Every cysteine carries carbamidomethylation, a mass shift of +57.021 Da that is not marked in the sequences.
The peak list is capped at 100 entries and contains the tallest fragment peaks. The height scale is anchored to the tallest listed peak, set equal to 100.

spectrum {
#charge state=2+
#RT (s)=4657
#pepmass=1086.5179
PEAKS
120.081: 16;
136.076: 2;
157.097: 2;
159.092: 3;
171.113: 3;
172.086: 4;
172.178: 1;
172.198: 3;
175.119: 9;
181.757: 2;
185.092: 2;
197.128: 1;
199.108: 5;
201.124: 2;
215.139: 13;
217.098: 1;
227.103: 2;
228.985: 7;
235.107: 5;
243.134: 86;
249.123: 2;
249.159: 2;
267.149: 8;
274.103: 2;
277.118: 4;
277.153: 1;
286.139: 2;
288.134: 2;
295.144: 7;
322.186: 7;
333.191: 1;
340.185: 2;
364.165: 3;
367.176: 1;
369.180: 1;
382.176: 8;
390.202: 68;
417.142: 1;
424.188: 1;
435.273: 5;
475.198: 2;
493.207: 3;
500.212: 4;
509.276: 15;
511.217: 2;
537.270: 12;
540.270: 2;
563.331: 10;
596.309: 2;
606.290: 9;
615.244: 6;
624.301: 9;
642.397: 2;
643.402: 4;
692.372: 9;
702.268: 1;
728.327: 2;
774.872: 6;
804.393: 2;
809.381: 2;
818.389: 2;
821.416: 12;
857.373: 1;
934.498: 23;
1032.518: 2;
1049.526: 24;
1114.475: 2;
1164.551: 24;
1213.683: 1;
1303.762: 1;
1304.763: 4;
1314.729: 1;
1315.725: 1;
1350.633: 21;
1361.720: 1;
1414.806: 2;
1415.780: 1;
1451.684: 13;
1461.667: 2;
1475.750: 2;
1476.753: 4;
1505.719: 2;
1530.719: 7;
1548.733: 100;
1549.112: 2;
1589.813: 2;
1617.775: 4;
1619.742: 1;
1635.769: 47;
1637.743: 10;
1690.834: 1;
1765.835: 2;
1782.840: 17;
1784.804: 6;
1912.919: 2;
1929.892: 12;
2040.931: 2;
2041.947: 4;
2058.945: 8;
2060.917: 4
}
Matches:
  VE[Methyl]FFSPTWDDIEEQIFR, probability 65%
  anything else, probability 35%
Neutral mass: 2171.021 Da
Fragment matches: [(120.081, "F immonium"), (157.097, "int SP-CO"), (159.092, "W immonium"), (171.113, "int PT-CO"), (175.119, "y1"), (185.092, "int SP"), (199.108, "int PT"), (215.139, "a2"), (217.098, "int FS-H2O"), (235.107, "int FS"), (243.134, "b2"), (267.149, "int FF-CO"), (286.139, "int SPT"), (288.134, "int TW"), (295.144, "int FF"), (322.186, "y2"), (364.165, "int FFS-H2O"), (382.176, "int FFS"), (390.202, "b3"), (417.142, "int WDD"), (435.273, "y3"), (500.212, "int PTWD"), (509.276, "a4"), (537.270, "b4"), (563.331, "y4"), (596.309, "a5"), (606.290, "b5-H2O"), (615.244, "int PTWDD"), (624.301, "b5"), (692.372, "y5"), (728.327, "int PTWDDI"), (774.872, "y12^2"), (804.393, "b7-H2O"), (809.381, "y13-H2O^2"), (818.389, "y13^2"), (821.416, "y6"), (934.498, "y7"), (1049.526, "y8"), (1164.551, "y9"), (1350.633, "y10"), (1451.684, "y11"), (1530.719, "y12-H2O"), (1548.733, "y12"), (1635.769, "y13"), (1782.840, "y14"), (1929.892, "y15")]

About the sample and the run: Recorded for this sample: organism: Metallosphaera javensis; material: whole cells; treatment: none (host monoculture). Enzyme used for proteolysis: trypsin. Data were collected with HCD fragmentation on Orbitrap Exploris 480.